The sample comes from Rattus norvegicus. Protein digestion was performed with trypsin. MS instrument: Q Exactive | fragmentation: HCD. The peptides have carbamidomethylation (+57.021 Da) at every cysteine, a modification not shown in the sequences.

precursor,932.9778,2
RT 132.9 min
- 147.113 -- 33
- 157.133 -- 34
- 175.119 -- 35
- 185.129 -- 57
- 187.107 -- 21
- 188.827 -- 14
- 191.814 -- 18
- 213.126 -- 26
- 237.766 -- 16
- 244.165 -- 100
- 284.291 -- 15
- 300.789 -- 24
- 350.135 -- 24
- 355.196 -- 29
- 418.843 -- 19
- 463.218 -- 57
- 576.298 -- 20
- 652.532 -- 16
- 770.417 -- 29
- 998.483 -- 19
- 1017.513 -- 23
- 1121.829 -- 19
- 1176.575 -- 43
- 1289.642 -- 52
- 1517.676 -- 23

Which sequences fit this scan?
1. LAYDILDQYHIFEPK, probability 99%

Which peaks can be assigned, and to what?
147.113 is y1; 157.133 is a2; 185.129 is b2; 244.165 is y2; 350.135 is internal AYD; 355.196 is y3-H2O; 463.218 is b4; 576.298 is b5; 770.417 is y6; 1176.575 is y9; 1289.642 is y10

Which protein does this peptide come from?
Glutathione S-transferase Mu 1 (Gstm1, P04905), residues 159 to 173; the same sequence is also encoded elsewhere (other genes: 3).

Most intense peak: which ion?
At m/z 244.165 the ion is y2, which denotes the last 2 residues (PK), charge 1+.

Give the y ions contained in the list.
y1, y2, y6, y9 and y10.

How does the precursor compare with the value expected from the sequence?
By calculation the m/z is 932.9776, which means an error of +0.2 ppm.